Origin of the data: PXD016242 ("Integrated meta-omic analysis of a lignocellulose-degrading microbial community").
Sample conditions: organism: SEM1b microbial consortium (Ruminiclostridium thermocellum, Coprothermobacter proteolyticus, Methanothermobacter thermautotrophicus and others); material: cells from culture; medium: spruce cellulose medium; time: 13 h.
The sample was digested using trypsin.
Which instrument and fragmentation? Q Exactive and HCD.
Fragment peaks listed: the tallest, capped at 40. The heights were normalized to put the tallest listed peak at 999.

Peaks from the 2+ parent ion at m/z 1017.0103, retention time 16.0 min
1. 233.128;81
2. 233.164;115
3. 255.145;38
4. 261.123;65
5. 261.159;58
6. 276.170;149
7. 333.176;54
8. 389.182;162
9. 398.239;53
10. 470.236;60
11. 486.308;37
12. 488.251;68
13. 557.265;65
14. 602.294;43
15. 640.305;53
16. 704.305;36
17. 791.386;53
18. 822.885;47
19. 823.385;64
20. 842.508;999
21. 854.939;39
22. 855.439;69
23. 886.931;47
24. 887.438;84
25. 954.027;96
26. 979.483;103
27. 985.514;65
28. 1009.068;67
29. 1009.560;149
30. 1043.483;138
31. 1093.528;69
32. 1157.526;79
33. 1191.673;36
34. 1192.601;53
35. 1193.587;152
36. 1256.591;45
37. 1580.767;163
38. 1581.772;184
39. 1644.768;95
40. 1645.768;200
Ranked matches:
1) IFKPYQVNPELM[Oxidation]SHADK, confident
Modifications: oxidation on M12 | Elemental formula: C92H141N23O27S | Calculated mass: 2032.0088 Da | Precursor error: -1.4 ppm | Bonds covered: 10 of 16 | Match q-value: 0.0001 | Measured neutral mass: 2032.006 Da
Marked peaks:
1581.77	y14-CH4SO isotope
1580.77	y14-CH4SO
389.18	internal-PYQ
1043.48	y9
233.16	a2
979.48	y9-CH4SO
1644.77	y14
887.44	y15++ isotope
1157.53	y10
1093.53	y10-CH4SO
855.44	y15-CH4SO++ isotope
488.25	internal-PYQV
557.27	y5
823.39	y14++ isotope
470.24	y4
261.16	b2
333.18	y3
640.31	y6-CH4SO
1192.60	y11-CH4SO
822.89	y14++
886.93	y15++
1256.59	y11
602.29	internal-PYQVN
854.94	y15-CH4SO++
486.31	b4
704.31	y6